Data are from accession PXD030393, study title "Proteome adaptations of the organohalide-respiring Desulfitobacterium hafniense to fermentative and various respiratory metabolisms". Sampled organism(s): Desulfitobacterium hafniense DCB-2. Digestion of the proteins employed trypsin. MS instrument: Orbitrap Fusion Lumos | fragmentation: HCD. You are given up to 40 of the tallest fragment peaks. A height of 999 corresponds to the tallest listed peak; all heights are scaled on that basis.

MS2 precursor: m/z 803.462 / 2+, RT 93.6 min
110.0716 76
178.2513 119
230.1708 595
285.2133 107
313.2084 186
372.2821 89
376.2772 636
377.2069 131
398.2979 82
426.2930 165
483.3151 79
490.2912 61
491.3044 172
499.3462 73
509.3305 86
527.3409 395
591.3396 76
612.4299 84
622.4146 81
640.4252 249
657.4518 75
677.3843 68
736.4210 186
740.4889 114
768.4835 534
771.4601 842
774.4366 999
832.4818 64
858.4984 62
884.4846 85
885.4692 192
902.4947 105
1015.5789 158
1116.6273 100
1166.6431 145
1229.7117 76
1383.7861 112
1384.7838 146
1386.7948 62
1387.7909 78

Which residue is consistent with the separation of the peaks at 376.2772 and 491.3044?
The spacing of 115.0272 matches aspartate (D), whose residue mass is 115.0269.

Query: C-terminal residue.
Lysine, i.e. K.

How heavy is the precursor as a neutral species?
1604.909 Da. Working: subtract the proton mass 1.00728 from the m/z, then multiply by 2.

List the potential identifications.
[TMT6plex]-M[Oxidation]LTIQPWDK[TMT6plex] (secure, 99%)

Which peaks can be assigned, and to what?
{"cleaved tag": 230.1708, "y(1)+": 376.2772, "b(1)+": 377.2069, "b(2)-CH4SO+": 426.2930, "b(2)+": 490.2912, "y(2)+": 491.3044, "b(3)-CH4SO+": 527.3409, "b(3)+": 591.3396, "b(4)-CH4SO+": 640.4252, "y(3)+": 677.3843, "b(5)-CH4SO+": 768.4835, "precursor-CH4SO++": 771.4601, "y(4)+": 774.4366, "b(5)+": 832.4818, "y(5)-H2O+": 884.4846, "y(5)-NH3+": 885.4692, "y(5)+": 902.4947, "y(6)+": 1015.5789, "y(7)+": 1116.6273, "b(8)-CH4SO+": 1166.6431, "y(8)+": 1229.7117}

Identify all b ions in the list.
b1, b2, b3 and b5.

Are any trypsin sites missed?
None.

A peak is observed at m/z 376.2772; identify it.
The peak at m/z 376.2772 comes from y(1)+, that is, the last residue (K), charge 1+.

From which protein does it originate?
Ribosome-recycling factor (frr, B8FRG2), residues 64 to 72.